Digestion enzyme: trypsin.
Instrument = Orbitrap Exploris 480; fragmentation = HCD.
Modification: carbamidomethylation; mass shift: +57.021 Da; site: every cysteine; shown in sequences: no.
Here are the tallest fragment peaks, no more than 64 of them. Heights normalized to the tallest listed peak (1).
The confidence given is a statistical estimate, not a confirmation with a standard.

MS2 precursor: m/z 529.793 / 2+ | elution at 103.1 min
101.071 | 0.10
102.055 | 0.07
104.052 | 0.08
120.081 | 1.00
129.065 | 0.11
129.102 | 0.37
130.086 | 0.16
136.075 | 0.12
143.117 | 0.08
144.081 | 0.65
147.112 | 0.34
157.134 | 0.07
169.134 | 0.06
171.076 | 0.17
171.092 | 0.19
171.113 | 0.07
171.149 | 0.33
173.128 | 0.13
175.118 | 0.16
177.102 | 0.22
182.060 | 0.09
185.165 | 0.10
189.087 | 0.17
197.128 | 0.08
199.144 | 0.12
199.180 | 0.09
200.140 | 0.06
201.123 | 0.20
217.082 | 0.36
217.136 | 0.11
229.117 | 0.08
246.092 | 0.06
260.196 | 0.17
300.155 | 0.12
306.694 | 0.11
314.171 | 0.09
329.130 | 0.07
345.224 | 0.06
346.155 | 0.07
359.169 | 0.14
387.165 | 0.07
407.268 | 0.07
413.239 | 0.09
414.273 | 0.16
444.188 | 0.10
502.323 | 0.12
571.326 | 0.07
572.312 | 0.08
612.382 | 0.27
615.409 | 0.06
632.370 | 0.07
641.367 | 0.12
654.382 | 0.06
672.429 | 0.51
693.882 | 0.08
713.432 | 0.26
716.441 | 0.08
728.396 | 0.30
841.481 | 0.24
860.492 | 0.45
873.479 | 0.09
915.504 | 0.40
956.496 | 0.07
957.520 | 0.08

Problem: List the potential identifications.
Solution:
- (pyro)-QAGFGIEIIK (90%)

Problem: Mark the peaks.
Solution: 147.11 (y1) | 260.20 (y2) | 502.32 (y4) | 615.41 (y5) | 672.43 (y6) | 387.17 (b4) | 444.19 (b5) | 129.10 (y1-H2O) | 130.09 (y1-NH3) | 359.17 (a4) | 300.16 (internal GIE) | 413.24 (internal GIEI) | 101.07 (imm Q) | 102.06 (imm E) | 120.08 (imm F)
Probable second peptide in the scan: TDLSSFFLK (2+, m/z 529.28): 217.08 (b2) | 407.27 (y3) | 641.37 (y5) | 728.40 (y6) | 841.48 (y7)